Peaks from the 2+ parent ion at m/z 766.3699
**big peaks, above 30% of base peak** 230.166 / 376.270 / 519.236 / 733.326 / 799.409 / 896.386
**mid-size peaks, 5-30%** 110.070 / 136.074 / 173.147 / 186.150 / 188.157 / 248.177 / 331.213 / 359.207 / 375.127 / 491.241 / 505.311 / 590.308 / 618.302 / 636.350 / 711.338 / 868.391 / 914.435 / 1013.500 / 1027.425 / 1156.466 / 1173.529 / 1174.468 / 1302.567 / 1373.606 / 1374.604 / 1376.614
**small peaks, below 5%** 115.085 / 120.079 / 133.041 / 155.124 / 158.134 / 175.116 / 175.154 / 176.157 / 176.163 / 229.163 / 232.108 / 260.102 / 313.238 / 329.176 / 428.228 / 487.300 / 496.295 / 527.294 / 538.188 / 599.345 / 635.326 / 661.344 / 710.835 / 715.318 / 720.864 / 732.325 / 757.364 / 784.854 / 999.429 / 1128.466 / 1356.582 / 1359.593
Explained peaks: 733.326 [b_4]; 230.166 [cleaved tag]; 799.409 [y_4]; 896.386 [b_5]; 519.236 [b_2]; 376.270 [y_1]; 359.207 [b_1]; 914.435 [y_5]; 1027.425 [b_6]; 636.350 [y_3]; 505.311 [y_2]; 331.213 [a_1]; 590.308 [a_3]; 1156.466 [b_7]; 1173.529 [y_7]; 491.241 [a_2]; 618.302 [b_3]; 868.391 [a_5]; 1013.500 [y_6]; 375.127 [C(+57.02)VD internal]; 136.074 [imm(Y)]; 999.429 [a_6]; 757.364 [parent-H2O²⁺]; 1128.466 [a_7]; 133.041 [imm(C(cam))]; 232.108 [C(+57.02)V-CO internal]; 487.300 [y_2-H2O]; 538.188 [C(+57.02)VDY internal]; 715.318 [b_4-H2O]; 260.102 [C(+57.02)V internal]
Candidate: (+229.16)-EC(+57.02)VDYMEK(+229.16)
How sure: confident
Chemical formula: C60[13C]8H108N12[15N]2O21S2 | Precursor error: -13.8 ppm | Matched intensity: 73% | Taxon: Mus musculus | Neutral mass: 1530.725 Da | Residues whose order the peaks leave open: none

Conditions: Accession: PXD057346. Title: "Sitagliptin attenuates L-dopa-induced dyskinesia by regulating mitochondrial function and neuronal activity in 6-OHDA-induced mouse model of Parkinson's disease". This sample is of Mus musculus origin. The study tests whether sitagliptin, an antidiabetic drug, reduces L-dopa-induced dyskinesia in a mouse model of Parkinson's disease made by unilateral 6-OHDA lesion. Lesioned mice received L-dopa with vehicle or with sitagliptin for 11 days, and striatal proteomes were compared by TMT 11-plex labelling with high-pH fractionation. Conditions of this sample: run type: fraction series; material: striatum; mixed conditions: vehicle + L-dopa and sitagliptin + L-dopa; fraction: fraction 01. enzyme=trypsin. Which instrument and fragmentation? Orbitrap Exploris 240 and HCD.